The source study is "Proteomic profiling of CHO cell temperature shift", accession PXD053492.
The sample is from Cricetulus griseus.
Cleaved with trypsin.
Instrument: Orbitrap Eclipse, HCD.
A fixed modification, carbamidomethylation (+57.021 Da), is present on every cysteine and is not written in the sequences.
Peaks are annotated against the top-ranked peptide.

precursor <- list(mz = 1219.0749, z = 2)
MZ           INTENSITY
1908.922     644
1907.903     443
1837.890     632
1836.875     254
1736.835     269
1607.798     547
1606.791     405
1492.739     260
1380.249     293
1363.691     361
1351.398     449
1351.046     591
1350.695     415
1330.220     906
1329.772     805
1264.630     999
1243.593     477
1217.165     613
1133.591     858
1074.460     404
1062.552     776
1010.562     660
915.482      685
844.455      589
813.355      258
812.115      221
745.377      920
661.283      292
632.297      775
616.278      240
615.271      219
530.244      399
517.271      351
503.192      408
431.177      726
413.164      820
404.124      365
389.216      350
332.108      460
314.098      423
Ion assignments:
* 389.22 = y3 +NQK
* 517.27 = y4 +Q
* 632.30 = y5 +D
* 745.38 = y6 +L
* 844.46 = y7 +V
* 915.48 = y8 +A
* 1062.55 = y9 +F
* 1133.59 = y10 +A
* 1264.63 = y11 +M
* 1363.69 = y12 +V
* 1492.74 = y13 +E
* 1606.79 = y14 +N
* 1836.88 = y16 +TE
* 1907.90 = y17 +A
* 332.11 = b3 +DDT
* 431.18 = b4 +V
* 530.24 = b5 +V
* 1074.46 = b10
* 615.27 = y5-17
* 314.10 = b3-18
* 413.16 = b4-18
* 813.36 = b8-18
* 1607.80 = y14 13C
* 1908.92 = y17 13C
Proposed sequence: DDTVVATENEVMAFAVLDQNQK (confidence 99%)
Modified residues: none
Monoisotopic mass: 2436.1479 Da
Precursor error: -5.2 ppm
Matched intensity: 63%
Bonds covered: 16 of 21
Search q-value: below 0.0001
Protein's organism: Cricetulus griseus